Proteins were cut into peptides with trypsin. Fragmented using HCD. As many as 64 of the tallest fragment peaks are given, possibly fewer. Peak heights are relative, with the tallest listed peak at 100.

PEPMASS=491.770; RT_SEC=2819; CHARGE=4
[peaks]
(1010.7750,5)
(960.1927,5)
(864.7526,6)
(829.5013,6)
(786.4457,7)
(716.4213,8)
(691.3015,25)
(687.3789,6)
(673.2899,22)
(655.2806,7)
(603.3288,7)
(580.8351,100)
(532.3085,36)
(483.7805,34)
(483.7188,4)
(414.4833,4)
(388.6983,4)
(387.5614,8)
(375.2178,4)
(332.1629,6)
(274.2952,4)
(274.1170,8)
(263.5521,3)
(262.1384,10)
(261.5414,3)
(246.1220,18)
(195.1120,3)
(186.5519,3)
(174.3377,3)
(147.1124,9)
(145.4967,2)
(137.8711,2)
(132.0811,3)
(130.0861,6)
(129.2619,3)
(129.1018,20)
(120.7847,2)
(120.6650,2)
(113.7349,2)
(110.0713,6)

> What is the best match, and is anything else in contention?
SWKDSSLPPHILEVIDK (prob. 0.90)

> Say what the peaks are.
110.07,immonium H
129.10,y1-H2O
130.09,y1-NH3
147.11,y1
195.11,int. PP
246.12,a2
262.14,y2
274.12,b2
375.22,y3
387.56,y10^3
483.78,y8^2
532.31,y9^2
580.84,y10^2
603.33,y5
673.29,b6-H2O
687.38,int. PPHILE
691.30,b6
716.42,y6
829.50,y7

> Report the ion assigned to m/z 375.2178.
Peak m/z 375.2178 -> y3: the last 3 residues (IDK), charge 1+.

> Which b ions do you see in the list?
b2 and b6.